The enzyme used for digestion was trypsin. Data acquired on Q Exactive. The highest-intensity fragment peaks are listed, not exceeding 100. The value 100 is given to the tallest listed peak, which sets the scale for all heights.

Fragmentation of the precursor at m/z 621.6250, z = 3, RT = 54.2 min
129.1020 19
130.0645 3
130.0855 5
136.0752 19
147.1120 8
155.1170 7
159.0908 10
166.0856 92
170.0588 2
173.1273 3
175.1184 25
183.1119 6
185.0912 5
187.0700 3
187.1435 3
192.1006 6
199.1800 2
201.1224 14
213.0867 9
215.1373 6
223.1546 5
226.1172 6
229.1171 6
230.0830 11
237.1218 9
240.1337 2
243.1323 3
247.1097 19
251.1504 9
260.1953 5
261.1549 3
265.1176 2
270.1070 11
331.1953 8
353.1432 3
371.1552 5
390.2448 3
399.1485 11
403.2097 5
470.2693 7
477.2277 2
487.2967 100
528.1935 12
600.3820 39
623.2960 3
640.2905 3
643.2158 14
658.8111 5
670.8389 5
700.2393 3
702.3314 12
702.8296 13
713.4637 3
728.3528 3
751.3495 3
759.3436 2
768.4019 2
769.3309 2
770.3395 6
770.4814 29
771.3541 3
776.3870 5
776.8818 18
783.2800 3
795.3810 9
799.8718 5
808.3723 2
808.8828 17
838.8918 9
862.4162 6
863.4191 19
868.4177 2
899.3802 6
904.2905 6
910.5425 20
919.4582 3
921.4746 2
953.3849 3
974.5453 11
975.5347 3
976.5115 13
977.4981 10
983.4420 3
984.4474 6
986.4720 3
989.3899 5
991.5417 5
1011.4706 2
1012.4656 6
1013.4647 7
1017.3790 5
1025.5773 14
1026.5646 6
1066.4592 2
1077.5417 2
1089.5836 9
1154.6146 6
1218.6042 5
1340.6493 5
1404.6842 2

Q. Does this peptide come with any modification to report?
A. Reportable modification: yes; oxidation on M2 and oxidation on M10.

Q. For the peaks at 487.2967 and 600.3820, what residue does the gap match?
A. The observed gap, 113.0853, agrees with the residue mass of leucine or isoleucine (L/I), 113.0841.

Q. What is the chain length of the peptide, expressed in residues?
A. A total of 17 residues.

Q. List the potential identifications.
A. VM[+15.9949]PDGEEDGM[+15.9949]GIIPSKR (near certain)

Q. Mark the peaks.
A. 175.1184 (y_1), 390.2448 (y_3), 487.2967 (y_4), 600.3820 (y_5), 713.4637 (y_6), 770.4814 (y_7), 974.5453 (y_9), 1089.5836 (y_10), 1218.6042 (y_11), 1404.6842 (y_13), 702.8296 (y_13++), 808.8828 (y_15++), 247.1097 (b_2), 470.2693 (y_4-NH3), 910.5425 (y_9-CH4SO), 1025.5773 (y_10-CH4SO), 1154.6146 (y_11-CH4SO), 670.8389 (y_13-CH4SO++), 751.3495 (y_14-H2O++), 776.8818 (y_15-CH4SO++), 799.8718 (y_15-H2O++), 183.1119 (b_2-CH4SO), 270.1070 (int PDG), 399.1485 (int PDGE), 528.1935 (int PDGEE), 643.2158 (int PDGEED)

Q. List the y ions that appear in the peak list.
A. y1, y3, y4, y5, y6, y7, y9, y10, y11, y13 and y15.

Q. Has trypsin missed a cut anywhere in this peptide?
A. missed=1; after K16.

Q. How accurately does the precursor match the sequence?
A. Theory gives m/z 621.6256; the error is then -1.0 ppm.